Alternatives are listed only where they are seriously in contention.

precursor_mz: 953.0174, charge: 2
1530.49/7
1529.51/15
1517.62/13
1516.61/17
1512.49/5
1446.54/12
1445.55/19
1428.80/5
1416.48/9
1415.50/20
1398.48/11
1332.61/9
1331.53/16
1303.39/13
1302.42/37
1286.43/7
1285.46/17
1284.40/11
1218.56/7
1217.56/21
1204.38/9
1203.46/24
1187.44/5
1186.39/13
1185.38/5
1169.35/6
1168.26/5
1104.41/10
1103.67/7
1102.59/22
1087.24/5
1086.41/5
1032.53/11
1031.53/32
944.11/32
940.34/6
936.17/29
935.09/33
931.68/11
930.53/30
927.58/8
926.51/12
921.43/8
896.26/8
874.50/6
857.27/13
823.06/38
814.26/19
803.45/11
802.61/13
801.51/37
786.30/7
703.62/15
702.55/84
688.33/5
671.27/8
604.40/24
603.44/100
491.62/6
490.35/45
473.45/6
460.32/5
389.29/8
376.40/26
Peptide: IFQANNDATEVVLNK[TMT6plex] - 0.99
Mods: a TMT 6/10/11-plex tag on K15 | Elemental formula: C81[13C]4H138N21[15N]O27 | Mass error: -0.2 ppm | Explained intensity: 86% | Cleavages seen: 14 of 14 | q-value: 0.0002 | Protein: Neuropilin-2 (Nrp2, O35375) | Location: 383-397 | Species: Mus musculus | Precursor neutral mass: 1904.020 Da
What each peak is: 376.40 = y(1) | 389.29 = b(3) | 460.32 = b(4) | 490.35 = y(2) | 603.44 = y(3) | 604.40 = y(3) iso1 | 671.27 = b(6)-NH3 | 688.33 = b(6) | 702.55 = y(4) | 703.62 = y(4) iso1 | 786.30 = b(7)-NH3 | 801.51 = y(5) | 802.61 = y(5) iso1 | 823.06 = y(13)++ | 857.27 = b(8)-NH3 | 874.50 = b(8) | 896.26 = y(14)++ | 930.53 = y(6) | 931.68 = y(6) iso1 | 944.11 = parent-H2O++ | 1031.53 = y(7) | 1032.53 = y(7) iso1 | 1086.41 = b(10)-H2O | 1087.24 = b(10)-NH3 | 1102.59 = y(8) | 1103.67 = y(8) iso1 | 1104.41 = b(10) | 1185.38 = b(11)-H2O | 1186.39 = b(11)-NH3 | 1187.44 = b(11)-NH3 iso1 | 1203.46 = b(11) | 1204.38 = b(11) iso1 | 1217.56 = y(9) | 1218.56 = y(9) iso1 | 1284.40 = b(12)-H2O | 1285.46 = b(12)-NH3 | 1286.43 = b(12)-NH3 iso1 | 1302.42 = b(12) | 1303.39 = b(12) iso1 | 1331.53 = y(10) | 1332.61 = y(10) iso1 | 1398.48 = b(13)-NH3 | 1415.50 = b(13) | 1416.48 = b(13) iso1 | 1428.80 = y(11)-NH3 | 1445.55 = y(11) | 1446.54 = y(11) iso1 | 1512.49 = b(14)-NH3 | 1516.61 = y(12) | 1517.62 = y(12) iso1 | 1529.51 = b(14) | 1530.49 = b(14) iso1

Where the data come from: Source organism: Mus musculus. The sample: strain: C2C12; material: myoblast cells; treatment: APEX-galectin-1 proximity labeling; extract: streptavidin enrichment of biotinylated proteins. Proteolytic enzyme: trypsin. The instrument in this experiment was Orbitrap Fusion; ions were fragmented by CID. The fragment scans are low resolution (about ±0.5 m/z).